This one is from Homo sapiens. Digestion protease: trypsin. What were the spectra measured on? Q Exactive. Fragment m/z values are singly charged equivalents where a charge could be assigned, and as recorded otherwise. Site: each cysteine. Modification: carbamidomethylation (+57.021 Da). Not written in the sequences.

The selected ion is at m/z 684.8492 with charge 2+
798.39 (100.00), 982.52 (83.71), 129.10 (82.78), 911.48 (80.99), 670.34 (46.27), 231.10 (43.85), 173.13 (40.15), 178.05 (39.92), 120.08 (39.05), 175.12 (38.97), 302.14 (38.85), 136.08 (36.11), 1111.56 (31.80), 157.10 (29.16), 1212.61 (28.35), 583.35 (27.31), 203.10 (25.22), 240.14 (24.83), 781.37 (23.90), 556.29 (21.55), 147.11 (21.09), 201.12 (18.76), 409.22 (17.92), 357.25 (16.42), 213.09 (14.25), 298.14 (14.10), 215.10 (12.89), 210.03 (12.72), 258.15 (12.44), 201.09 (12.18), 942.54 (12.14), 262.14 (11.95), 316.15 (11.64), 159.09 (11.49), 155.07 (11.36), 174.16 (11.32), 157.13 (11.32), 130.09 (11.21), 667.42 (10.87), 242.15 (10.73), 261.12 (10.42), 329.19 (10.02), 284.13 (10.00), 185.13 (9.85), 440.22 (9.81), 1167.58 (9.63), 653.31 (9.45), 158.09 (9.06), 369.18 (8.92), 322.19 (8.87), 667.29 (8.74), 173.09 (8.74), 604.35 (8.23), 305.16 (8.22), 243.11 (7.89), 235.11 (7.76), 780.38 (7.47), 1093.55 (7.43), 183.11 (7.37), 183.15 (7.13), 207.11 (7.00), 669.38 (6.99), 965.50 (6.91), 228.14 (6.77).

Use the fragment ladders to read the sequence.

Neutral mass 1367.684 Da (precursor m/z 684.8492, 2+).

y-ion ladder, read starting at the C-terminus, from H2O plus a proton (19.018):
y1 175.12: +156.10 = R
y2 322.19: +147.07 = F
y3 409.22: +87.03 = S
y4 556.29: +147.07 = F
y5 670.34: +114.05 = N
y6 798.39: +128.05 = Q
y7 911.48: +113.09 = L/I
y8 982.52: +71.04 = A
y9 1111.56: +129.04 = E
y10 1212.61: +101.05 = T
Beyond the last y ion, up to the whole peptide (MH+): 156.08 = possibly R, or G + V (order not shown)

Series: b; read from: N-terminus; start: a proton (1.007):
b 157.10: +156.09 = possibly R, or G + V (order not shown)
b 258.15: +101.05 = T

Together the steps give {156.09}TEALQNFSFR, with each open stretch written as its mass. Any L could be I.

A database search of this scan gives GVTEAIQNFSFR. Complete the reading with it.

GV weighs 156.090, for the gap of 156.09.
Peptide mass: 1367.683 Da (calculated).

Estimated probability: 0.99
Fragment ions:
- 120.08: Imm-F
- 129.10: a_2+
- 157.10: b_2+
- 157.13: internal-AI-CO
- 158.09: y_1-NH3+
- 173.09: internal-EA-CO
- 173.13: internal-VT-CO
- 175.12: y_1+
- 183.11: internal-VT-H2O
- 185.13: internal-AI
- 201.09: internal-EA
- 201.12: internal-VT
- 203.10: internal-TE-CO
- 207.11: internal-FS-CO
- 213.09: internal-TE-H2O
- 231.10: internal-TE
- 235.11: internal-FS
- 240.14: b_3-H2O+
- 242.15: internal-IQ
- 243.11: internal-QN
- 258.15: b_3+
- 284.13: internal-TEA-H2O
- 302.14: internal-TEA
- 305.16: y_2-NH3+
- 322.19: y_2+
- 369.18: b_4-H2O+
- 409.22: y_3+
- 440.22: b_5-H2O+
- 556.29: y_4+
- 653.31: y_5-NH3+
- 670.34: y_5+
- 780.38: y_6-H2O+
- 781.37: y_6-NH3+
- 798.39: y_6+
- 911.48: y_7+
- 965.50: y_8-NH3+
- 982.52: y_8+
- 1093.55: y_9-H2O+
- 1111.56: y_9+
- 1212.61: y_10+